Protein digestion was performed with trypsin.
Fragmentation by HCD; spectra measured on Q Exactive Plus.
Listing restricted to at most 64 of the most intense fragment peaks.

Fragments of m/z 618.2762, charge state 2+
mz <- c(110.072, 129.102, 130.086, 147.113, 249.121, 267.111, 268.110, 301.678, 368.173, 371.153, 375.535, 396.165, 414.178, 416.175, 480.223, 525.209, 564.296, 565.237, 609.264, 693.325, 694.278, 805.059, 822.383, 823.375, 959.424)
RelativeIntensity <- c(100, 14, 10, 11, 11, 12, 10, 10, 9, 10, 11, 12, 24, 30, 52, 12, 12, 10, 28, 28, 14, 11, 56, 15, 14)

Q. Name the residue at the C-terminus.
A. Lysine (K).

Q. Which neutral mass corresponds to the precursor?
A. (m/z − 1.00728) × 2 = 1234.538 Da.

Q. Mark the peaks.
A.
- 110.072: imm H
- 129.102: y1-H2O
- 130.086: y1-NH3
- 147.113: y1
- 249.121: a2
- 267.111: int(HE)
- 396.165: b3-H2O
- 414.178: b3
- 480.223: y7++
- 525.209: b4-H2O
- 564.296: y4
- 609.264: parent-H2O++
- 693.325: y5
- 822.383: y6
- 959.424: y7

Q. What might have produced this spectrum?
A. EFHEETC[Carbamidomethyl]RK
P(correct): 99%